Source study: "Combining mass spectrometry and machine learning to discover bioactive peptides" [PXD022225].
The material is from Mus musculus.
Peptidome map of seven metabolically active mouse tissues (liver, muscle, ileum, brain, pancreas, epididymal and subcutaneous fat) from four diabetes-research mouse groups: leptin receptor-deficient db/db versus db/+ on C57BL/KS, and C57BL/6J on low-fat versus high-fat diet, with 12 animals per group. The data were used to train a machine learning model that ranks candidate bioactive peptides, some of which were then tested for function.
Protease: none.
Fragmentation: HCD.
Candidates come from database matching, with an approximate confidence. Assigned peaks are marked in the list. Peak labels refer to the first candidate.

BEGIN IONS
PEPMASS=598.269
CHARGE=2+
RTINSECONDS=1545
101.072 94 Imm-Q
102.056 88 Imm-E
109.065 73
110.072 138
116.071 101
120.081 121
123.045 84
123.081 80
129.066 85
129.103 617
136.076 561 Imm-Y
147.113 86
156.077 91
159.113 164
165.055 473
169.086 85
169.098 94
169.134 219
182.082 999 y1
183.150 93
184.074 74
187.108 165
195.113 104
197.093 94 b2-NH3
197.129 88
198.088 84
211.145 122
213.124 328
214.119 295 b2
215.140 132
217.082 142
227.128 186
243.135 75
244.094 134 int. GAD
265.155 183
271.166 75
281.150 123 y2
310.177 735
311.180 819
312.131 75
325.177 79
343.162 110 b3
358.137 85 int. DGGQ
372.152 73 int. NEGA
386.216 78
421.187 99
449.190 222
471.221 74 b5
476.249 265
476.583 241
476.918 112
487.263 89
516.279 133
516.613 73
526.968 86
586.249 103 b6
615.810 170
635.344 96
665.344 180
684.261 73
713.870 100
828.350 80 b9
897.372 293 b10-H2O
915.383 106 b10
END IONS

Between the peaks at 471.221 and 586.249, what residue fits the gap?
The residue mass of aspartate (D) is 115.027, which matches the gap of 115.028.

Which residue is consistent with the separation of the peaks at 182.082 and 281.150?
With a residue mass of 99.068, valine (V) matches the gap of 99.068.

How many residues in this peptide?
12 residues.

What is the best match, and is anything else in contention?
VNEGADGGQSVY
How sure: 99%
Could also be: none

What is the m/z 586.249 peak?
It is b6 at m/z 586.249: the first 6 residues (VNEGAD), charge 1+.

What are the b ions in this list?
b2, b3, b5, b6, b9 and b10.

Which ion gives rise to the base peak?
m/z 182.082 corresponds to y1, i.e. the last residue (Y), charge 1+.

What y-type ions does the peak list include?
y1 and y2.